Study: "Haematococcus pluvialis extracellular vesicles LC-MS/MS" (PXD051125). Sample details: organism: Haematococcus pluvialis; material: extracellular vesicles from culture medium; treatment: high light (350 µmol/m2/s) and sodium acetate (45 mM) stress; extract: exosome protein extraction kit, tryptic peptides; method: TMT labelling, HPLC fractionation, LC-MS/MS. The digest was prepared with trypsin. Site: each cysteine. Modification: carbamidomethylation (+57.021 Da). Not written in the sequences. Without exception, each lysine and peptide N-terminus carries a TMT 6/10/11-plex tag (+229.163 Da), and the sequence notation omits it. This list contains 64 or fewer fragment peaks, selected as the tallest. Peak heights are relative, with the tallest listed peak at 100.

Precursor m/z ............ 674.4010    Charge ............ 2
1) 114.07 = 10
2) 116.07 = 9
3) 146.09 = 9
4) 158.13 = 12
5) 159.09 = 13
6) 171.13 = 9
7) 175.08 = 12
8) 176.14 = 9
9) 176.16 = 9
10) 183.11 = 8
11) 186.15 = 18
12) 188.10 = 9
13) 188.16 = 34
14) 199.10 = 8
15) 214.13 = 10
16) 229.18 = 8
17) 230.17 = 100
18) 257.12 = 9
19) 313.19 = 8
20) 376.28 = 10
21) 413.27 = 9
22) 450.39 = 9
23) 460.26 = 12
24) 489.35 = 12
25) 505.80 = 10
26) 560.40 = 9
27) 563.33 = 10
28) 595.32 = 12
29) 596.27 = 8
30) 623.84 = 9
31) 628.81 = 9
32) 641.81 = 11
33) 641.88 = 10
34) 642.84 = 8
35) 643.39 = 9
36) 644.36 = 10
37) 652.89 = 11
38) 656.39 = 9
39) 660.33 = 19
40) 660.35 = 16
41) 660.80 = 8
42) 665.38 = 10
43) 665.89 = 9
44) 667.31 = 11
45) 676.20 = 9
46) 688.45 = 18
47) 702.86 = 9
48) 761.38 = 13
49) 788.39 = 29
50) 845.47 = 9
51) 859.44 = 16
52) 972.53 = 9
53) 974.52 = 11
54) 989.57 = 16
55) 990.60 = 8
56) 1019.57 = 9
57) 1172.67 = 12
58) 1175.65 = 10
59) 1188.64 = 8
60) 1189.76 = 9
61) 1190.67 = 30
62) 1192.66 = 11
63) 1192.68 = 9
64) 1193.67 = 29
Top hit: ETAEQALK
Match confidence: confident
Chemical formula: C53[13C]8H104N12[15N]2O19; Precursor mass error: +4.7 ppm; Share of listed intensity explained: 31%; Source protein: Formation of crista junctions protein 1 (HaLaN_12088, A0A699Z2C8)
Assigned peaks: 376.28: y1 | 489.35: y2 | 560.40: y3 | 688.45: y4 | 989.57: y7 | 460.26: b2 | 660.33: b4 | 788.39: b5 | 859.44: b6 | 972.53: b7 | 665.89: precursor-NH3++ | 230.17: intact tag